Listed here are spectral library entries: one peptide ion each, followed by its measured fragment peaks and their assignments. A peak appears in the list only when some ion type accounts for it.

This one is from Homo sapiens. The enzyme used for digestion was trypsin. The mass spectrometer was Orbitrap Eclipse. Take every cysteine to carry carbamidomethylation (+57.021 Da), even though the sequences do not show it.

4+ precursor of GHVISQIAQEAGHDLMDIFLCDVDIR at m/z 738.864
175.1188 7 y1
195.0874 8 b2
233.1647 7 internal-IF-CO
261.1595 6 internal-IF
288.2030 35 y2
294.1560 14 b3
389.1815 10 y6^2
403.2297 12 y3
407.2396 4 b4
445.7236 8 y7^2
494.2744 3 b5
502.2984 13 y4
519.2570 7 y8^2
601.6218 4 b17^3
601.9564 7 b17^3 iso1
604.3203 5 b6-H2O
617.3254 34 y5
622.3307 7 b6
735.4133 13 b7
777.3560 98 y6
778.8929 8 b15^2
779.3958 10 b15^2 iso1
806.4527 6 b8
844.4135 10 b16^2
890.4399 49 y7
901.9274 100 b17^2
949.4649 5 b18-H2O^2
958.4696 61 b18^2
1032.0040 29 b19^2
1037.5077 25 y8
1088.5459 7 b20^2
1134.5850 4 b11
Reliability: very high, 99%